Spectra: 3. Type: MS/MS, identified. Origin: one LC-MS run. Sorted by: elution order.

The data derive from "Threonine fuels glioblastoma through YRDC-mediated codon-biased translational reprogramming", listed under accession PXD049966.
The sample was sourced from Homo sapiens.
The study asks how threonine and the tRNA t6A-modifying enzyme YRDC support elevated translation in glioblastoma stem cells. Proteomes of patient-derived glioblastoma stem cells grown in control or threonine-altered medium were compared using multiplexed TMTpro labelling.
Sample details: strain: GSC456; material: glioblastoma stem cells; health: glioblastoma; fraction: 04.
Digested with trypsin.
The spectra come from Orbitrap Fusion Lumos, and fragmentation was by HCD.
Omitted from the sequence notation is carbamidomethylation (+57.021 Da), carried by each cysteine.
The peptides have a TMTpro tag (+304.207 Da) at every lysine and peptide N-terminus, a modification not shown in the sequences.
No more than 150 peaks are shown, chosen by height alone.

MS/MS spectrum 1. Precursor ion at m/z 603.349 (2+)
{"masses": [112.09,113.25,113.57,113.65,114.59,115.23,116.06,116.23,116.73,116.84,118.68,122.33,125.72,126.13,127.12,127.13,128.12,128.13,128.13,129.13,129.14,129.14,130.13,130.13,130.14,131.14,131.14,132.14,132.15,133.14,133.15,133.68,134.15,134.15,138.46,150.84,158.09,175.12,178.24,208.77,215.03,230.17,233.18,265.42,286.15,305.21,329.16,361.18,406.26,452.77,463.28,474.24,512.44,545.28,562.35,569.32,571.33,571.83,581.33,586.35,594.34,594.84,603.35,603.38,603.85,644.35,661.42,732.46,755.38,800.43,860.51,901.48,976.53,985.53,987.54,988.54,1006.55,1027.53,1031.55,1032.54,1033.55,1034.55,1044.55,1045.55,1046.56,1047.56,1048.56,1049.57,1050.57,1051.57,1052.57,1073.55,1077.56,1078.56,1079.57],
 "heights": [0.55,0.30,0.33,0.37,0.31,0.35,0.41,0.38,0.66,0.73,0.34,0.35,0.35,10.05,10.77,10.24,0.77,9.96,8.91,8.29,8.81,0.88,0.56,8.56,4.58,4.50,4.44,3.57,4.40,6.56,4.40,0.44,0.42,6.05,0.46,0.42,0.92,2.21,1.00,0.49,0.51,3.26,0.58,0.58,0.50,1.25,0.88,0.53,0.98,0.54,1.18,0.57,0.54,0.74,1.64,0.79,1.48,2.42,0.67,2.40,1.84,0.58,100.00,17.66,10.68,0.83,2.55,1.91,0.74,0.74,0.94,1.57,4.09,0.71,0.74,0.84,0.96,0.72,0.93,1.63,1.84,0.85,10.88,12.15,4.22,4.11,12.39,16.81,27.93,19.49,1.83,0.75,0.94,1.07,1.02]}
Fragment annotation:
175.12 → y1 +R
474.24 → y5
545.28 → y6 +A
644.35 → y7 +V
463.28 → b2 +GT
562.35 → b3 +V
661.42 → b4 +V
732.46 → b5 +A
860.51 → b6 +Q
158.09 → y1-NH3
329.16 → y4-NH3
594.34 → precursor-H2O^2
594.84 → precursor-NH3^2
603.35 → precursor^2
112.09 → immonium R-NH3
305.21 → whole tag
126.13 → tag reporter
127.12 → tag reporter
127.13 → tag reporter
128.12 → tag reporter
128.13 → tag reporter
128.13 → tag reporter
129.13 → tag reporter
129.14 → tag reporter
129.14 → tag reporter
130.13 → tag reporter
130.13 → tag reporter
130.14 → tag reporter
131.14 → tag reporter
131.14 → tag reporter
132.14 → tag reporter
132.15 → tag reporter
133.14 → tag reporter
133.15 → tag reporter
134.15 → tag reporter
134.15 → tag reporter
603.85 → precursor^2 iso1
Leading candidate: GTVVAQGGGR, probable
Modified residues: only the fixed ones | Elemental formula: C44[13C]7H89N15[15N]2O16 | Protein: Protein unc-45 homolog A (UNC45A, Q9H3U1) | Organism: Homo sapiens | Observed mass: 1204.683 Da

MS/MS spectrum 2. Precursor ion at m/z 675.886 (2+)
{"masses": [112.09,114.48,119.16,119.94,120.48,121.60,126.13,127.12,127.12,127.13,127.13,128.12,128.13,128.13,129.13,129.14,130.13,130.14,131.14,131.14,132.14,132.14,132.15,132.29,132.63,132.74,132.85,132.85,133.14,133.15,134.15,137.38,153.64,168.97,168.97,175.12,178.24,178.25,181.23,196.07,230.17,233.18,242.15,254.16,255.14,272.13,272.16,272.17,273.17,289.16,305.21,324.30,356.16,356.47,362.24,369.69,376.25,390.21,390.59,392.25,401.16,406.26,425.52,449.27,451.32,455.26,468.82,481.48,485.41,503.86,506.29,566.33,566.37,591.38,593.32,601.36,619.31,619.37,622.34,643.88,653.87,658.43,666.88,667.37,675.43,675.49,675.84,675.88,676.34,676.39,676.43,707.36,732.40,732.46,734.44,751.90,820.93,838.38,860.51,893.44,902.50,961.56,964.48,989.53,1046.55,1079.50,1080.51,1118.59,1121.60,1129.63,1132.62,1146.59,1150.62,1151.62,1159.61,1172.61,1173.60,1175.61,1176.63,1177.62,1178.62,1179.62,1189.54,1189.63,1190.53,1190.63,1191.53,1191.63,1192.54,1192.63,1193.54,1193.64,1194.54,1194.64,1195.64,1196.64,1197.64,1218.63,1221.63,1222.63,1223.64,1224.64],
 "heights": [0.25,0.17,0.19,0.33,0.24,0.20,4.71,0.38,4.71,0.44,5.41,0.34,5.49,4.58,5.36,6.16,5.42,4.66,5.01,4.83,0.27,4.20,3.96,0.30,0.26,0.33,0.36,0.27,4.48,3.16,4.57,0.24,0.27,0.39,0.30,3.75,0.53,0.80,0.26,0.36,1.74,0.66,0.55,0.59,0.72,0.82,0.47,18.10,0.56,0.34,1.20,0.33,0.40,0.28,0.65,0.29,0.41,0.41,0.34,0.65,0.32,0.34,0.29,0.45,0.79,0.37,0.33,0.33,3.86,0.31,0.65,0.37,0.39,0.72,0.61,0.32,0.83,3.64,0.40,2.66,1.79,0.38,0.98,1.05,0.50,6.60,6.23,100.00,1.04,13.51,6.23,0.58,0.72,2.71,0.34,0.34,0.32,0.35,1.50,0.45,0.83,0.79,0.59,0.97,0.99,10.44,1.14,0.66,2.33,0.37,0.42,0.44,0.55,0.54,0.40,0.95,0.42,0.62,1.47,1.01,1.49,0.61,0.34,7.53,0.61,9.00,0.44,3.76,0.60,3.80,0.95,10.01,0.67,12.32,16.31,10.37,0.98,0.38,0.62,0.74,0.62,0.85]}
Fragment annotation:
175.12 → y1 +R
289.16 → y2 +N
390.21 → y3 +T
619.31 → y5 +QT
732.40 → y6 +I
902.50 → y8 +GI
989.53 → y9 +S
362.24 → b1 +G
449.27 → b2 +S
506.29 → b3 +G
619.37 → b4 +I
732.46 → b5 +I
860.51 → b6 +Q
961.56 → b7 +T
272.13 → y2-NH3
601.36 → b4-H2O
591.38 → a4
666.88 → precursor-H2O^2
667.37 → precursor-NH3^2
675.88 → precursor^2
112.09 → immonium R-NH3
305.21 → whole tag
126.13 → tag reporter
127.12 → tag reporter
127.12 → tag reporter
127.13 → tag reporter
127.13 → tag reporter
128.12 → tag reporter
128.13 → tag reporter
128.13 → tag reporter
129.13 → tag reporter
129.14 → tag reporter
130.13 → tag reporter
130.14 → tag reporter
131.14 → tag reporter
131.14 → tag reporter
132.14 → tag reporter
132.14 → tag reporter
132.15 → tag reporter
133.14 → tag reporter
133.15 → tag reporter
134.15 → tag reporter
676.39 → precursor^2 iso1
Leading candidate: GSGIIQTTNR, probable
Modified residues: only the fixed ones | Elemental formula: C50[13C]7H100N16[15N]2O19 | Protein: Tectonic-1 (TCTN1, Q2MV58) | Organism: Homo sapiens | Observed mass: 1349.757 Da

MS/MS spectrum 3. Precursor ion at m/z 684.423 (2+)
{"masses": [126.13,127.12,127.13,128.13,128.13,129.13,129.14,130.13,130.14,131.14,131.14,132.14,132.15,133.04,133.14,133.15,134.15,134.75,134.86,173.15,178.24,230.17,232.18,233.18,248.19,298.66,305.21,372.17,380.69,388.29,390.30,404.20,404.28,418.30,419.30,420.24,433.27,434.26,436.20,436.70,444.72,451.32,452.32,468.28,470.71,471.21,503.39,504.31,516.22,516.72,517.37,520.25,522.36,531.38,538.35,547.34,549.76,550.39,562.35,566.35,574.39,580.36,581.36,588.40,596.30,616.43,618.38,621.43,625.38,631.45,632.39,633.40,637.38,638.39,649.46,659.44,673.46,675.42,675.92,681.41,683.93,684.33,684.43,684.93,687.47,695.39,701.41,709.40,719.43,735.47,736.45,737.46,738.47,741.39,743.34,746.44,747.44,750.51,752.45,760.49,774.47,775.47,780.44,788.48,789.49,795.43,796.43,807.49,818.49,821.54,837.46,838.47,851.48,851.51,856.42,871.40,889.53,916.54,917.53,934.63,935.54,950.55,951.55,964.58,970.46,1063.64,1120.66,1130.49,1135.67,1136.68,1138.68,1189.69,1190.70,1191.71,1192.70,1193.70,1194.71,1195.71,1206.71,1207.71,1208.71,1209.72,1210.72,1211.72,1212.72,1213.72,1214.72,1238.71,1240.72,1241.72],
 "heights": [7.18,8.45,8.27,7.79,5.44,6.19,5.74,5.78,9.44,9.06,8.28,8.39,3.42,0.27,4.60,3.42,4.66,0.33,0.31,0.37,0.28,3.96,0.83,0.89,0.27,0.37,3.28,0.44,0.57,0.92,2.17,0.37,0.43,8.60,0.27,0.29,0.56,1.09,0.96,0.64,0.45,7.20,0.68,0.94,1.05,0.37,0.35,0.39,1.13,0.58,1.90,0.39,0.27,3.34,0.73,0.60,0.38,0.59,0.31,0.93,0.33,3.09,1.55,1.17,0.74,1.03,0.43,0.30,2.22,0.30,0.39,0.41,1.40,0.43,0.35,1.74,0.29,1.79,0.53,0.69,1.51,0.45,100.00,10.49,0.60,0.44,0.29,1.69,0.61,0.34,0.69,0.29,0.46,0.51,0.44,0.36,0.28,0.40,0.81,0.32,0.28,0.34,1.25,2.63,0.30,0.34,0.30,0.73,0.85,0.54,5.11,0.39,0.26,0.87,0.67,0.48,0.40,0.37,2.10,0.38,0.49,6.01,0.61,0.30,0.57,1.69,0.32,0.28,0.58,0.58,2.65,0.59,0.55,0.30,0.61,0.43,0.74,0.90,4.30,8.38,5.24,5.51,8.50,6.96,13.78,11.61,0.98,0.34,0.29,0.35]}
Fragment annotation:
451.32 → y1 +K
580.36 → y2 +E
709.40 → y3 +E
780.44 → y4 +A
837.46 → y5 +G
950.55 → y6 +L
418.30 → b1 +L
531.38 → b2 +L
588.40 → b3 +G
659.44 → b4 +A
788.48 → b5 +E
917.53 → b6 +E
562.35 → y2-H2O
390.30 → a1
503.39 → a2
631.45 → a4
760.49 → a5
889.53 → a6
675.42 → precursor-H2O^2
684.43 → precursor^2
305.21 → whole tag
126.13 → tag reporter
127.12 → tag reporter
127.13 → tag reporter
128.13 → tag reporter
128.13 → tag reporter
129.13 → tag reporter
129.14 → tag reporter
130.13 → tag reporter
130.14 → tag reporter
131.14 → tag reporter
131.14 → tag reporter
132.14 → tag reporter
132.15 → tag reporter
133.14 → tag reporter
133.15 → tag reporter
134.15 → tag reporter
419.30 → b1 iso1
452.32 → y1 iso1
581.36 → y2 iso1
675.92 → precursor-H2O^2 iso1
684.93 → precursor^2 iso1
789.49 → b5 iso1
838.47 → y5 iso1
951.55 → y6 iso1
Leading candidate: LLGAEEK, probable or LIGAEEK, unlikely
Mass alone cannot separate the I and L versions.
Modified residues: only the fixed ones | Elemental formula: C49[13C]14H108N10[15N]4O18 | Observed mass: 1366.831 Da